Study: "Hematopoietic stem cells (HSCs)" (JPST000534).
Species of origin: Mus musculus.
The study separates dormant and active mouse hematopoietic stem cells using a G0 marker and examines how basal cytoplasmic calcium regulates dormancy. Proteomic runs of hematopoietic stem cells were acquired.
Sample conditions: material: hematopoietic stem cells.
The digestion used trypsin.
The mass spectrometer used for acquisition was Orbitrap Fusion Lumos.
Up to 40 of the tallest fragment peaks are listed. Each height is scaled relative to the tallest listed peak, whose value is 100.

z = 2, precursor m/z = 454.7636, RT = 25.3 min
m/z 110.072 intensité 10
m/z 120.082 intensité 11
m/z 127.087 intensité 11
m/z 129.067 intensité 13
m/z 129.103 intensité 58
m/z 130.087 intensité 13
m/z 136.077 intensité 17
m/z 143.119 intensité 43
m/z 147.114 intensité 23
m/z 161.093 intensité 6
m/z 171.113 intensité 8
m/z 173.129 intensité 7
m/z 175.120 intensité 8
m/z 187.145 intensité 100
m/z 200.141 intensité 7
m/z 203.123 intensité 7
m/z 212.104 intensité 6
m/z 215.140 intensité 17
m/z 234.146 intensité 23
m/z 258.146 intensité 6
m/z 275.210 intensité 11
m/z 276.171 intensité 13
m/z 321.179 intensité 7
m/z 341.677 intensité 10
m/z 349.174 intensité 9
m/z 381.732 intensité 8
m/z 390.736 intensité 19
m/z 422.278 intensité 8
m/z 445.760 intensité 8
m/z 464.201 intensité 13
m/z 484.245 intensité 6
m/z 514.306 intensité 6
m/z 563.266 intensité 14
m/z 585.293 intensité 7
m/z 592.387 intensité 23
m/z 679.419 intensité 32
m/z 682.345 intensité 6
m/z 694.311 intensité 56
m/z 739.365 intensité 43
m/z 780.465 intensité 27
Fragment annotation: 120.082: F immonium | 129.067: b2 | 129.103: y1-18 | 130.087: y1-17 | 147.114: y1 | 212.104: b3-18 | 258.146: SGL internal | 275.210: y2 | 381.732: y7-18^2 | 390.736: y7^2 | 422.278: y3 | 445.760: precursor-18^2 | 592.387: y5 | 679.419: y6 | 780.465: y7
Peptide call: GATSGLFKK (firm)
PTMs: none; Formula: C41H69N11O12; Calculated mass: 907.5127 Da; Cleavages seen: 6 of 8; Neutral mass: 907.513 Da; Residues whose order the peaks leave open: G1-A2, G5-L6